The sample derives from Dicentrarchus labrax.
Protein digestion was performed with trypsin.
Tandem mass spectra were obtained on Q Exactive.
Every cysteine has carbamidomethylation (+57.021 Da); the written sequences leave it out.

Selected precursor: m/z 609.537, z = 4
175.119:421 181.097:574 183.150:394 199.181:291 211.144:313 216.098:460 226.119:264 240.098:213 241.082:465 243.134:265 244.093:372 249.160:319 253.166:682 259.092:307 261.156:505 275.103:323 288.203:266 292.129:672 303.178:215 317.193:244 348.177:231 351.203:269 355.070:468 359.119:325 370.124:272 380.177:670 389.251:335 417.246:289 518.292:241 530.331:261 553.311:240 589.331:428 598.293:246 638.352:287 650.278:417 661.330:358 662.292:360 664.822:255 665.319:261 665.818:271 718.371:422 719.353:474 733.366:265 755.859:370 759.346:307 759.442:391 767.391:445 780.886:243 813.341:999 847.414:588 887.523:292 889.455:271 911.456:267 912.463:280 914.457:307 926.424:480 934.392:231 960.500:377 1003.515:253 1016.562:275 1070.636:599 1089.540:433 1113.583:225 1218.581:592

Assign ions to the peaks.
261.16 -> y2 +NK; 389.25 -> y3 +K; 518.29 -> y4 +E; 589.33 -> y5 +A; 718.37 -> y6 +E; 847.41 -> y7 +E; 960.50 -> y8 +L; 1089.54 -> y9 +E; 1218.58 -> y10 +E; 650.28 -> b5; 813.34 -> b6 +Y; 926.42 -> b7 +I; 664.82 -> y11-H2O^2+; 359.12 -> NED internal; 665.32 -> y11-H2O^2+ isotope; 665.82 -> y11-H2O^2+ 2nd isotope

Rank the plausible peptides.
* YKNEDYIYQEELEEAEKNK (confident, 99%)

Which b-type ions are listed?
b5, b6 and b7.